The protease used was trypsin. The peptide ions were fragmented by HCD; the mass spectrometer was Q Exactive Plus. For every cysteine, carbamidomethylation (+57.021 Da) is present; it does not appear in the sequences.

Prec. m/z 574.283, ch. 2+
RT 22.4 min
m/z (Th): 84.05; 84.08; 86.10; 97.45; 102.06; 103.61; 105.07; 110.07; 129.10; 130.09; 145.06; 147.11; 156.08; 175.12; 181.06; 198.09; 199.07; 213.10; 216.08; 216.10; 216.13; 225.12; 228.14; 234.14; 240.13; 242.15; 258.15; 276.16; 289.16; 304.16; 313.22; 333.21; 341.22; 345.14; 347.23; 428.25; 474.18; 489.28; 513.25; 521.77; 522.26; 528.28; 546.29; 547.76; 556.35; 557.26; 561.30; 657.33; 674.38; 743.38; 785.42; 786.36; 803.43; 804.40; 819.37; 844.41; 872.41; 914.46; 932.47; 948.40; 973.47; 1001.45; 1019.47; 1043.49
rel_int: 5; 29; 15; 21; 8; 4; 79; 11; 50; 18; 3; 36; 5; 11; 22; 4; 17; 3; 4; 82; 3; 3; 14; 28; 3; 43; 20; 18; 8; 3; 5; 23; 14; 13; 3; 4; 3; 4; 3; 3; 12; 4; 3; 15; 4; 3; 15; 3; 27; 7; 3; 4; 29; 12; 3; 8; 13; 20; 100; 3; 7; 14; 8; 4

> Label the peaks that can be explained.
[(147.11, "y1 +K"), (276.16, "y2 +E"), (561.30, "y4 +RE"), (674.38, "y5 +L"), (803.43, "y6 +E"), (932.47, "y7 +E"), (216.10, "b2 +SQ"), (345.14, "b3 +E"), (474.18, "b4 +E"), (872.41, "b7 +LRE"), (1001.45, "b8 +E"), (129.10, "y1-H2O"), (130.09, "y1-NH3"), (258.15, "y2-H2O"), (785.42, "y6-H2O"), (914.46, "y7-H2O"), (1043.49, "y8-NH3"), (522.26, "y8-NH3 2+"), (198.09, "b2-H2O"), (199.07, "b2-NH3"), (844.41, "a7"), (973.47, "a8"), (528.28, "int EELR"), (84.05, "imm. E-H2O"), (84.08, "imm. K-NH3"), (86.10, "imm. L/I"), (102.06, "imm. E")]

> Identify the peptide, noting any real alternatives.
* SQEELREEK: 99%

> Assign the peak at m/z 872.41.
m/z 872.41 corresponds to b7, i.e. the first 7 residues (SQEELRE), charge 1+.

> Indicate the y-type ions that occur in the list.
y1, y2, y4, y5, y6 and y7.

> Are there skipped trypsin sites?
Yes, 1; the enzyme did not cut after R6.